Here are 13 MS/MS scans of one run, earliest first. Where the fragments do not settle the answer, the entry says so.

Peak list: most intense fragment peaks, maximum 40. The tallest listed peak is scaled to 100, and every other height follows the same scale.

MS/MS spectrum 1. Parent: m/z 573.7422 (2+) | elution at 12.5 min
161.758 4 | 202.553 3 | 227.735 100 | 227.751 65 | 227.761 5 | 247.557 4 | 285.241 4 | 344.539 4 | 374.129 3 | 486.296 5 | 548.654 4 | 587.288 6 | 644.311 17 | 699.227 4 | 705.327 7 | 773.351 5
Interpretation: GSGGDEGGSGGGPR
How sure: toss-up, 60%
Peak annotations:
- y7, 587.288
- y8, 644.311
- y9, 773.351
- b5, 374.129

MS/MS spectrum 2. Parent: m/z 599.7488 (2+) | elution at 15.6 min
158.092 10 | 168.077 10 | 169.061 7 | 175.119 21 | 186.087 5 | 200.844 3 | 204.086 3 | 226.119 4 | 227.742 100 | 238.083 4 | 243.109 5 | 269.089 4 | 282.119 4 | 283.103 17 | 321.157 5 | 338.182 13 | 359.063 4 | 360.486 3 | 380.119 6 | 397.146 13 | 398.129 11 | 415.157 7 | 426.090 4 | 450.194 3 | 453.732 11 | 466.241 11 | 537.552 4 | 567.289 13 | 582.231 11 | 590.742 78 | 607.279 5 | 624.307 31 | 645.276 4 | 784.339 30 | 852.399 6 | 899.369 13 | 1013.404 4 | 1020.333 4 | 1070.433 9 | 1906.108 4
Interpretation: QGNDC[+57.0215]GTQYR
How sure: near certain, 99%
Peak annotations:
- y1, 175.119
- y2, 338.182
- y3, 466.241
- y4, 567.289
- y5, 624.307
- y6, 784.339
- y7, 899.369
- y8, 1013.404
- y9, 1070.433
- b2, 186.087
- b4, 415.157
- y2-NH3, 321.157
- y5-NH3, 607.279
- b2-H2O, 168.077
- b2-NH3, 169.061
- b3-H2O, 282.119
- b3-NH3, 283.103
- b4-H2O, 397.146
- b4-NH3, 398.129
- a2, 158.092
- prec-H2O^2, 590.742

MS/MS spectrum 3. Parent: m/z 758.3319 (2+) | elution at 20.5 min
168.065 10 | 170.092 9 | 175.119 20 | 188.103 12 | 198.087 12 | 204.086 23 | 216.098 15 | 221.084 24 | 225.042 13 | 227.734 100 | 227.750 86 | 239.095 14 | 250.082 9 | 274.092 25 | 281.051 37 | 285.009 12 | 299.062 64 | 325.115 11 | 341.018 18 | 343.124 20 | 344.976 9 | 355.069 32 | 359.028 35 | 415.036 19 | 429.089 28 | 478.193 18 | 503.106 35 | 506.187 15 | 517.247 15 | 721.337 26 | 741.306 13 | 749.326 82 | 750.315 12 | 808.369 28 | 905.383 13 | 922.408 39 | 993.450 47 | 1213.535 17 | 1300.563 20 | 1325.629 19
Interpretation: QSSGYANSGFNNNR
How sure: near certain, 99%
Peak annotations:
- y1, 175.119
- y4, 517.247
- y6, 721.337
- y7, 808.369
- y8, 922.408
- y9, 993.450
- y11, 1213.535
- y12, 1300.563
- b2, 216.098
- y8-NH3, 905.383
- b2-H2O, 198.087
- b4-NH3, 343.124
- b5-NH3, 506.187
- a2, 188.103
- prec-H2O^2, 749.326

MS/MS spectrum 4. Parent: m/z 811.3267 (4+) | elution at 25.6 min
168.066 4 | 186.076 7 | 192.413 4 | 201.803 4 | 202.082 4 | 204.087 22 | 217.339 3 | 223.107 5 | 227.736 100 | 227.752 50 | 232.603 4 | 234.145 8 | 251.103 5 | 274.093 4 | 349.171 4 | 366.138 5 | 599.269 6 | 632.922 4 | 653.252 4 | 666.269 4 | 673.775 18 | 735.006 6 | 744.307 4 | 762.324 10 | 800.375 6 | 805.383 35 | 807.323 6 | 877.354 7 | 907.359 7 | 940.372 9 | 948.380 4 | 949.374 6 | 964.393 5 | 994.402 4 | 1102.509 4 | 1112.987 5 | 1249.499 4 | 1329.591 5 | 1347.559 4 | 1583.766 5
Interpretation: GYGHGQGSYSSYSNSYNSPGGGGGSDYSYDSK
How sure: very likely, 90%
Peak annotations:
- y2, 234.145
- y3, 349.171
- y5, 599.269
- y6, 762.324
- y7, 877.354
- y8, 964.393
- y13, 1249.499
- y14^2, 673.775
- b8, 744.307
- b9, 907.359
- b10, 994.402
- b13^2, 666.269
- b18-NH3^2, 940.372
- int(GGS), 202.082

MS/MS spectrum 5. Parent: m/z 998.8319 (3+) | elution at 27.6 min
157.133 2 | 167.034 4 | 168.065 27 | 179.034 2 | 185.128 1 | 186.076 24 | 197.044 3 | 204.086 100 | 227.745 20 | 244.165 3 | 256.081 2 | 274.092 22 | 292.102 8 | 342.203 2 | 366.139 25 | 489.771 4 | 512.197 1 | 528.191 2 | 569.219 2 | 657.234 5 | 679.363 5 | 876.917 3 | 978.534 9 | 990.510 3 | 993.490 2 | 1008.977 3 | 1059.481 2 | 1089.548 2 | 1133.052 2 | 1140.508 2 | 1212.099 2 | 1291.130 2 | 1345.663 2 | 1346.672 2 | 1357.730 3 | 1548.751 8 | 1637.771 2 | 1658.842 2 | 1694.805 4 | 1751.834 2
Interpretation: AIASASASASGPC[+57.0215]IHQQPPGQPPPPQLSSR
How sure: toss-up, 60%
Peak annotations:
- y9, 978.534
- y9^2, 489.771
- y13, 1357.730
- y13^2, 679.363
- y20^2, 1089.548
- y21^2, 1133.052
- y23^2, 1212.099
- y25^2, 1291.130
- b2, 185.128
- b17, 1637.771
- b21^2, 1008.977
- a2, 157.133

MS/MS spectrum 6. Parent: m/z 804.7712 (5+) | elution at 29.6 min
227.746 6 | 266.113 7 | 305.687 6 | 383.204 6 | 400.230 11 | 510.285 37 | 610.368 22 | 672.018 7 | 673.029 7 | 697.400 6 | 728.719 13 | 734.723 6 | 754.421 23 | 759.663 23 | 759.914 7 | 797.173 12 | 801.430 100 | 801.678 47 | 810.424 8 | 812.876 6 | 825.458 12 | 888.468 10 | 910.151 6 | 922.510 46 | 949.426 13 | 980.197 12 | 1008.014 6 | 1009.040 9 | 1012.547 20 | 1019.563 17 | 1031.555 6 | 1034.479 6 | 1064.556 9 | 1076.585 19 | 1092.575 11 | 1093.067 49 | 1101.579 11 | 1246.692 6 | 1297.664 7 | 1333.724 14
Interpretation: QATAQSHTEIPEGTTAEEAGIGDTPNMEDQAAGHVTQAR
How sure: toss-up, 60%
Peak annotations:
- y15^2, 812.876
- y18^2, 949.426
- y20^2, 1034.479

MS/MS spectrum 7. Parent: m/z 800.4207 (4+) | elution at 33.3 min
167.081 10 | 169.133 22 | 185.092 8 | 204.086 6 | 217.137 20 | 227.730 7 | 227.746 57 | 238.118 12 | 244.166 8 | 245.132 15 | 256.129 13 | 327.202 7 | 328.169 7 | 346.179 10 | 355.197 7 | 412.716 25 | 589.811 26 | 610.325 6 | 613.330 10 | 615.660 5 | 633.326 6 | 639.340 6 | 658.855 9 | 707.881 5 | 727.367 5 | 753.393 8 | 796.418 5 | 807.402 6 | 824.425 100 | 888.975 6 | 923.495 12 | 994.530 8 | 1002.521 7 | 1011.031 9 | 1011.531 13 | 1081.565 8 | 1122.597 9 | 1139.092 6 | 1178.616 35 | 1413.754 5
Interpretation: LMTLLTSPHQPPPPPPASASPSAVPNGPQSPK
How sure: near certain, 99%
Peak annotations:
- y2, 244.166
- y6, 613.330
- y7, 727.367
- y8, 824.425
- y8^2, 412.716
- y9, 923.495
- y11, 1081.565
- y12, 1178.616
- y12^2, 589.811
- y13^2, 633.326
- b2, 245.132
- b3, 346.179
- b9, 994.530
- b10, 1122.597
- b11^2, 610.325
- b12^2, 658.855
- b13, 1413.754
- b20^2, 1011.031
- y8-NH3, 807.402
- b3-H2O, 328.169
- b20-NH3^2, 1002.521
- a2, 217.137
- int(SP-H2O), 167.081
- int(SP), 185.092
- int(PAS-H2O), 238.118
- int(PAS), 256.129
- int(PSAV), 355.197
- b20^2 iso1, 1011.531

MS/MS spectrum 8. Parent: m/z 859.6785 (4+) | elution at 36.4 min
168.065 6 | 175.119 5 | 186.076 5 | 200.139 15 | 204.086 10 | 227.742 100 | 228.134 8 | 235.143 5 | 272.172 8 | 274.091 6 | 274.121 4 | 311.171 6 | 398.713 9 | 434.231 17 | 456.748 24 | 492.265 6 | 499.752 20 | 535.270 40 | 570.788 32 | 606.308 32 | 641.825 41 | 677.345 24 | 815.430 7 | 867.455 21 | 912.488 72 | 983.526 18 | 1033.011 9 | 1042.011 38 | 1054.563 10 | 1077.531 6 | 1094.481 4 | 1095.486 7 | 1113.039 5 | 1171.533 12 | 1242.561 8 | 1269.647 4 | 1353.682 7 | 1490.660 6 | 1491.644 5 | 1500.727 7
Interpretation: [+42.0106]-AASKPVEAAMAAAAAPASGNGVGSSGGTAAPGSGAGTLPR
How sure: very likely, 90%
Peak annotations:
- y1, 175.119
- y2, 272.172
- y9, 815.430
- y10, 912.488
- y10^2, 456.748
- y11, 983.526
- y11^2, 492.265
- y12, 1054.563
- y15, 1269.647
- y18, 1500.727
- y25^2, 1042.011
- y26^2, 1077.531
- y27^2, 1113.039
- b8^2, 398.713
- b9, 867.455
- b9^2, 434.231
- b10^2, 499.752
- b11^2, 535.270
- b12^2, 570.788
- b13^2, 606.308
- b14^2, 641.825
- b15, 1353.682
- b15^2, 677.345
- y4-NH3^2, 235.143
- y25-H2O^2, 1033.011
- int(AAM), 274.121
- int(AAAP), 311.171

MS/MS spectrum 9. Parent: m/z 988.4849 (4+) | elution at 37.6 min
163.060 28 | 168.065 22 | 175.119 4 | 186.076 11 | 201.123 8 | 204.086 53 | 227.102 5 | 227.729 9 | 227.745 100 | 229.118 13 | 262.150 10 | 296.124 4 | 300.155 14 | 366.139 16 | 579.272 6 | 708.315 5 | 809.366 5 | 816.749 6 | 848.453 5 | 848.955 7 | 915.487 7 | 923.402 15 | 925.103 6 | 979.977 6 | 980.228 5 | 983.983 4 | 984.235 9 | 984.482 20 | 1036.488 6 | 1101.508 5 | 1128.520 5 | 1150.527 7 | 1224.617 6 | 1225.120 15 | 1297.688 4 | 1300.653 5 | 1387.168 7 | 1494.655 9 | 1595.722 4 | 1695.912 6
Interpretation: VEAVSSSVRPGNLQTGLPESFSLTGGTENLNTETTDSR
How sure: very likely, 90%
Peak annotations:
- y1, 175.119
- y2, 262.150
- y5, 579.272
- y6, 708.315
- y7, 809.366
- y8, 923.402
- y9, 1036.488
- y10, 1150.527
- y14, 1494.655
- y15, 1595.722
- y21^2, 1128.520
- b2, 229.118
- b3, 300.155
- b9, 915.487
- b17, 1695.912
- b17^2, 848.453
- a2, 201.123
- prec-H2O^4, 983.983
- prec-NH3^4, 984.235
- b17^2 iso1, 848.955
- prec-NH3^4 iso1, 984.482

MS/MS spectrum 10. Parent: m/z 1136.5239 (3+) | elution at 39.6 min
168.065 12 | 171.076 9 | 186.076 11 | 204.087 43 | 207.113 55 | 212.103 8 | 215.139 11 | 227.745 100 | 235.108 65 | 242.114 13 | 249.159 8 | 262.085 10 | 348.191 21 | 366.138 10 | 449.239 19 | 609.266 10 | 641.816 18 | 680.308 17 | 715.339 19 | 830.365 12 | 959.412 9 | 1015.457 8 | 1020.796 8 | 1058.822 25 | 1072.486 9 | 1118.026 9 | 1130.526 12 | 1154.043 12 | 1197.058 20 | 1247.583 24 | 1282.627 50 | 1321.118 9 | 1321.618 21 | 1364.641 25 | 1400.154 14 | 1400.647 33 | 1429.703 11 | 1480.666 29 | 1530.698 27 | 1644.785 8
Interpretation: AYITC[+57.0215]ASFTSATESTTANTFPLLEDHTSENK
How sure: near certain, 99%
Peak annotations:
- y6, 715.339
- y7, 830.365
- y8, 959.412
- y9, 1072.486
- y11, 1282.627
- y11^2, 641.816
- y12, 1429.703
- y14, 1644.785
- y20^2, 1118.026
- y22^2, 1197.058
- y23^2, 1247.583
- y24^2, 1321.118
- y25^2, 1364.641
- y26^2, 1400.154
- y28^2, 1530.698
- y28^3, 1020.796
- b2, 235.108
- b3, 348.191
- b4, 449.239
- b5, 609.266
- b6, 680.308
- b9, 1015.457
- a2, 207.113
- prec-H2O^3, 1130.526
- int(IT), 215.139
- int(TC[+57.0215]), 262.085
- y24^2 iso1, 1321.618
- y26^2 iso1, 1400.647

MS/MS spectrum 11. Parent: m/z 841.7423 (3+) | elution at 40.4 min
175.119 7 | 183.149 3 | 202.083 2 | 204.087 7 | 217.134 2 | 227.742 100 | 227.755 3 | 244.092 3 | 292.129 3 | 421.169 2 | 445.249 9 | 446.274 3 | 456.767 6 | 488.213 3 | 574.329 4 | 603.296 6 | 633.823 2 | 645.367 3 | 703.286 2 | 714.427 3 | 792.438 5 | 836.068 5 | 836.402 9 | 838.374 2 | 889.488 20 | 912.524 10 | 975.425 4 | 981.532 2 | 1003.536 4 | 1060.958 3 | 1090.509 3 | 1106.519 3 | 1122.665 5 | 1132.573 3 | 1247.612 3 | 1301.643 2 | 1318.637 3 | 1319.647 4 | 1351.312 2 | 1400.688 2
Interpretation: VSNSGGSMSVSLVADENPFAQSALR
How sure: very likely, 90%
Peak annotations:
- y1, 175.119
- y4, 446.274
- y5, 574.329
- y6, 645.367
- y7, 792.438
- y8, 889.488
- y8^2, 445.249
- y9, 1003.536
- y10, 1132.573
- y11, 1247.612
- y12, 1318.637
- b12, 1106.519
- y13-NH3, 1400.688
- b11-H2O, 975.425
- prec-NH3^3, 836.068
- int(SGG), 202.083
- int(ENPF), 488.213
- prec-NH3^3 iso1, 836.402
- y12 iso1, 1319.647

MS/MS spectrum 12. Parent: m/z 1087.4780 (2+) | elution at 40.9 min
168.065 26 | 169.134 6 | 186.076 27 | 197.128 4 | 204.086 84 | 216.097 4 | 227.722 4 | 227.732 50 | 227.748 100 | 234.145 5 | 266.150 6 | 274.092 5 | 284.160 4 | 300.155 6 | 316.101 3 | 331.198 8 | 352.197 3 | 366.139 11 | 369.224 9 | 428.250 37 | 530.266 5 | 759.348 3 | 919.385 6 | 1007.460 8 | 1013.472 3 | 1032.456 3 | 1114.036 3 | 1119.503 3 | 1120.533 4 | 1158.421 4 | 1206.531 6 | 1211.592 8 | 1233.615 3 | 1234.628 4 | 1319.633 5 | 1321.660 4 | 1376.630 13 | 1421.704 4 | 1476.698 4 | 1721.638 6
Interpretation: DGEGAC[+57.0215]YTSLISDIC[+57.0215]YPPR
How sure: very likely, 90%
Peak annotations:
- y3, 369.224
- y8, 1007.460
- y9, 1120.533
- y10, 1233.615
- y12, 1421.704
- y3-NH3, 352.197
- y10 iso1, 1234.628

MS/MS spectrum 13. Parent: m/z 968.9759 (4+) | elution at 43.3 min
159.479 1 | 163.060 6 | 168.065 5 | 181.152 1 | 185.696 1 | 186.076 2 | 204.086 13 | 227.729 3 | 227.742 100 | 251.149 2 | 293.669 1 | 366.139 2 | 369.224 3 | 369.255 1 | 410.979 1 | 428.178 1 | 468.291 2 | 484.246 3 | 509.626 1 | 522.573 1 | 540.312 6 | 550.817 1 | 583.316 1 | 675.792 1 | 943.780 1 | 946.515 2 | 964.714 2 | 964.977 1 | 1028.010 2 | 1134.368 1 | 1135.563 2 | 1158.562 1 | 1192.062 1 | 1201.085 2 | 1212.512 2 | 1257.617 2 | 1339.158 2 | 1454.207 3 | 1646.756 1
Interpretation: LHLGTVAYGLDSMDEVQSHIFSIYTQPSQDPPAQK
How sure: toss-up, 60%
Peak annotations:
- y5, 540.312
- y9^2, 484.246
- b2, 251.149
- b22^2, 1201.085
- b23^2, 1257.617
- b24^2, 1339.158
- b22-H2O^2, 1192.062
- prec-NH3^4, 964.714

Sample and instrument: Enzyme used for proteolysis: trypsin. Fragmentation mode: HCD.